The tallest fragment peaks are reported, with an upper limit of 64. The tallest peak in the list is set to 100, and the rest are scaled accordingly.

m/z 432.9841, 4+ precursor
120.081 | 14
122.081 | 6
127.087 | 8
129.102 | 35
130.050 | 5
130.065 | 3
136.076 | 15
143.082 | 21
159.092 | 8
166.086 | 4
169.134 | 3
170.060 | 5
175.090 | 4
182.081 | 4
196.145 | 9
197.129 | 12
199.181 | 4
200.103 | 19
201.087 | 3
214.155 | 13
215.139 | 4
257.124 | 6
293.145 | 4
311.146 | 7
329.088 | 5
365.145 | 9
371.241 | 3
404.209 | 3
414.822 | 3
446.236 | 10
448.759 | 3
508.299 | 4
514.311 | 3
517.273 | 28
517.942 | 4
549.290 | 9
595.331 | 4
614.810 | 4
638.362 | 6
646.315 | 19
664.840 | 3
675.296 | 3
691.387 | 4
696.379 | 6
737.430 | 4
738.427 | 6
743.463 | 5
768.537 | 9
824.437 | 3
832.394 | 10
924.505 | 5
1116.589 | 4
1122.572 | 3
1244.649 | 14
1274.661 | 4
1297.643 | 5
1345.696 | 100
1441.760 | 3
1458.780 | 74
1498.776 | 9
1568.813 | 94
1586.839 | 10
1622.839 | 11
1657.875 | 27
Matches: {"AAQITQRKWEAAREA": "99%"}
Precursor error: +0.3 ppm | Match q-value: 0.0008 | Protein's organism: Homo sapiens | Precursor neutral mass: 1727.907 Da | Order not fixed by the main ion series: R7-K8, A12-A15
Fragment annotation: 143.082 b2 | 159.092 imm(W) | 197.129 int(IT-H2O) | 200.103 int(AQ) | 201.087 y2-H2O | 215.139 int(IT) | 446.236 y4 | 514.311 int(TQRK) | 517.273 y5 | 646.315 y6 | 664.840 y11-NH3++ | 832.394 y7 | 1116.589 y9 | 1244.649 y10 | 1345.696 y11 | 1441.760 y12-NH3 | 1458.780 y12 | 1586.839 y13 | 1622.839 b14-NH3 | 1657.875 y14

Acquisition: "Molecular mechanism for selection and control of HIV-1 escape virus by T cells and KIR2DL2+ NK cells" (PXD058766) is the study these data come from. Species in the dataset: Homo sapiens and Human immunodeficiency virus 1. The sample: strain: CD4.221-C*12:02; material: B lymphoblastoid cells; treatment: HIV-1 NL4-3 PolV472A infection; genotype: virus Pol V472A mutant; time: 3 days post infection; extract: HLA class I peptides (W6/32 immunoprecipitation); fraction: odd fraction pool. The analysis was done without digesting the sample with a protease. The instrument was Q Exactive HF.